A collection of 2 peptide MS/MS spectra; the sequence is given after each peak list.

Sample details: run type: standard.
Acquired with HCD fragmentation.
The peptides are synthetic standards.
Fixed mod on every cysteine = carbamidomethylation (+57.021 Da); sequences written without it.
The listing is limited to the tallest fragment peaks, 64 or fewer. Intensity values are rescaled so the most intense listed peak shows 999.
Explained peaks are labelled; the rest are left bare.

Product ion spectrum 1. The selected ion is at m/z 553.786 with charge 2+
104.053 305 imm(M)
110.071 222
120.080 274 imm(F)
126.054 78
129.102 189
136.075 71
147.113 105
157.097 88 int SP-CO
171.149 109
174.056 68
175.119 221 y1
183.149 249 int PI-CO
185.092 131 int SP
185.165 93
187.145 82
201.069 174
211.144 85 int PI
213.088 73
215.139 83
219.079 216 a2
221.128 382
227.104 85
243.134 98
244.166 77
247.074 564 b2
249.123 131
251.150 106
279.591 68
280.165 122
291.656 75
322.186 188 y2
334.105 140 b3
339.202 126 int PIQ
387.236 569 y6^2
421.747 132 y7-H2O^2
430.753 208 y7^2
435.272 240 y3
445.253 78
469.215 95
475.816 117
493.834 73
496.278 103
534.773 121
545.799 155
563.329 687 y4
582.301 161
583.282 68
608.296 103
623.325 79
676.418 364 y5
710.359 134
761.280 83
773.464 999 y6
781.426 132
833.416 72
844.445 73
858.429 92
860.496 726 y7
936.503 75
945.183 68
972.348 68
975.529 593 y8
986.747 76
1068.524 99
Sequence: MDSPIQIFR
ID confidence: 99%
Not ruled out: n/a
Modified residues: none; Matched intensity: 61%; Residues the ladder does not order: none

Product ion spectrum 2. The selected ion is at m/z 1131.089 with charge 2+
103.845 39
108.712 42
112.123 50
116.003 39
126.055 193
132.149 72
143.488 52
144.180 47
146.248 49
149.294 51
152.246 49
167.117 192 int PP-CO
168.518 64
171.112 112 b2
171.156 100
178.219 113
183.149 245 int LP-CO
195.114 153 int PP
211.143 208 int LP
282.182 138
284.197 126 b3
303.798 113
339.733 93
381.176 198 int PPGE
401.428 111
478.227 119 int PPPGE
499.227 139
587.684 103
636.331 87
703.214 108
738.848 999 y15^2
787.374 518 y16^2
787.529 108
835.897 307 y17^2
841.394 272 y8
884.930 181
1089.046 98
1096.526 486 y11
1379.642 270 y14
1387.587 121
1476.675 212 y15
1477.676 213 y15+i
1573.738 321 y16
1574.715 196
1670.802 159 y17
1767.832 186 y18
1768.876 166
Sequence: AVLPLPPPPPGEPSAPPGTCGPR
ID confidence: 90%
Not ruled out: n/a
Modified residues: only the fixed ones; Matched intensity: 66%; Residues the ladder does not order: A1-V2, P4-L5, P10-E12, P13-A15, P16-R23